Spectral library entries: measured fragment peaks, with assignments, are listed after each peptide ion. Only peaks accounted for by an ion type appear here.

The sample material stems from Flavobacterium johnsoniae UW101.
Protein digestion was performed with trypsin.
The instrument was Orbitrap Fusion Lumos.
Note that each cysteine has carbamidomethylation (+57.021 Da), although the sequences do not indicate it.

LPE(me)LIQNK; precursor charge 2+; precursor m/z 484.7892
101.070 14 Imm-Q
129.101 26 y1-H2O
130.085 14 y1-NH3
147.112 27 y1
183.148 8 a2
211.143 7 b2
261.154 12 y2
354.200 20 b3
371.201 7 y3-H2O
372.185 11 y3-NH3
389.212 10 y3
428.248 41 y7++
467.284 6 b4
502.295 100 y4
615.379 33 y5
758.436 33 y6
855.487 14 y7
Confidence in the match: fairly confident